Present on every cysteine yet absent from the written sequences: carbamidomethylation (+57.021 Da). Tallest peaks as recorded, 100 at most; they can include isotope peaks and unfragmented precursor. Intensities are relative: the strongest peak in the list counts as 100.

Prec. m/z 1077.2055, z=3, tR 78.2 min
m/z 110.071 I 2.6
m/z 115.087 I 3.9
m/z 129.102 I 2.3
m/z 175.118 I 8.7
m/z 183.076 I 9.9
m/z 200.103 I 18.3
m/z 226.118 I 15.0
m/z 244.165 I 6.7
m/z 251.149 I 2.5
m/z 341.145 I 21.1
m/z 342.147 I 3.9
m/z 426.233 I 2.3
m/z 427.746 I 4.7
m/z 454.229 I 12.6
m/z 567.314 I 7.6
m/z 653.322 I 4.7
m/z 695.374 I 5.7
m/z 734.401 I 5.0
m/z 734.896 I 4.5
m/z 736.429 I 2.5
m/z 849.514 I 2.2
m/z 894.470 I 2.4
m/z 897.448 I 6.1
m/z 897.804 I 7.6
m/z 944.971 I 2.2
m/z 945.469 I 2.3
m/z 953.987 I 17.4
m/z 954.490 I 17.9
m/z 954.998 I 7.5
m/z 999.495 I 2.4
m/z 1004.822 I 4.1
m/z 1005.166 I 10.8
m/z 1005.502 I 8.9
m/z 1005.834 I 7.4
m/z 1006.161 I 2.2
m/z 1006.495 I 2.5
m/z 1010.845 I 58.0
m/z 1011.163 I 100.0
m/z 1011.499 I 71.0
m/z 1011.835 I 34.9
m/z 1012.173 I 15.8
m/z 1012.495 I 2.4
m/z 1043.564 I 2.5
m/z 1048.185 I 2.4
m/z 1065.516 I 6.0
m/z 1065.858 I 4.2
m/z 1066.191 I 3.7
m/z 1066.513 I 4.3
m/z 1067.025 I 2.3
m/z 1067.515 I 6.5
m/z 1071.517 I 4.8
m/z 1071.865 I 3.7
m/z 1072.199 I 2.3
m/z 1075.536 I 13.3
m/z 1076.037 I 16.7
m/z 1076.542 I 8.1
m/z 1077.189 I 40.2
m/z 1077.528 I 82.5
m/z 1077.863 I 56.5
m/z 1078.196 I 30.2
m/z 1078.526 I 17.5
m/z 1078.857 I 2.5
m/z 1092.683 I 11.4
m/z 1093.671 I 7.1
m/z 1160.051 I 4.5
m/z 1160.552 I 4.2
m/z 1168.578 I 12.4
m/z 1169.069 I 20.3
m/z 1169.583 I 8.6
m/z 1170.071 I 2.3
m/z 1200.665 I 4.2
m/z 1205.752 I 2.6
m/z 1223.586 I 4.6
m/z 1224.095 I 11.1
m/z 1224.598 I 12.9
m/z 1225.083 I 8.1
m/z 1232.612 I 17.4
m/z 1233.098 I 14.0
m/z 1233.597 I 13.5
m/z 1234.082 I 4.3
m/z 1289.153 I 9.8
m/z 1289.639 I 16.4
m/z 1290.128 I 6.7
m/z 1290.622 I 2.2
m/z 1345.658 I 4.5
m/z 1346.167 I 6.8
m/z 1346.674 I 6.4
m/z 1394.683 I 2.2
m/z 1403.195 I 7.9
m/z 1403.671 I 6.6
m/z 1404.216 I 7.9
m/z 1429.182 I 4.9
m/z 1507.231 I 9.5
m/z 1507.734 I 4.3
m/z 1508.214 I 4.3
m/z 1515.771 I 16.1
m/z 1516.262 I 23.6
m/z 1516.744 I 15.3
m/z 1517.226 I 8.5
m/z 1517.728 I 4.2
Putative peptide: AQPQDLIQWGADYFEALSRGETPPVRER - highly likely
Modified residues: none
Chemical formula: C143H217N41O45
Protein: Ropporin-1B (ROPN1B, Q9BZX4)
Observed mass: 3228.595 Da
Stretches of unproven order: A1-Q2, P3-Q4, D5-L6, G10-D12, Y13-E15, A16-E21, T22-E27
Peak assignments:
  175.12 y1+
  183.08 b2-NH3+
  200.10 b2+
  341.15 int(PQD)
  342.15 int(PQD) isotope
  427.75 y7++
  454.23 int(PQDL)
  567.31 int(PQDLI)
  653.32 b6+
  695.37 int(PQDLIQ)
  734.40 y13++
  894.47 b8+
  944.97 y16-H2O++
  945.47 y16-H2O++ isotope
  953.99 y16++
  954.49 y16++ isotope
  955.00 y16++ 2nd isotope
  1010.85 y26+++
  1071.52 parent-NH3+++
  1075.54 y19++
  1076.04 y19++ isotope
  1076.54 y19++ 2nd isotope
  1160.05 y20-NH3++
  1160.55 y20-NH3++ isotope
  1168.58 y20++
  1223.59 y21-H2O++
  1224.10 y21-NH3++
  1224.60 y21-NH3++ isotope
  1232.61 y21++
  1289.15 y22++
  1394.68 y24-NH3++
  1403.20 y24++
  1507.23 y26-NH3++
  1507.73 y26-NH3++ isotope
  1515.77 y26++
  1516.26 y26++ isotope

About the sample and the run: Sample from Homo sapiens. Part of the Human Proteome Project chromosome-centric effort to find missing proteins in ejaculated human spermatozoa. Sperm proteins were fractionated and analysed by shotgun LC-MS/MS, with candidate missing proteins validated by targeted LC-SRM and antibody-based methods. Sample details: material: ejaculated spermatozoa. Proteins were cut into peptides with trypsin. Method used for fragmentation: HCD.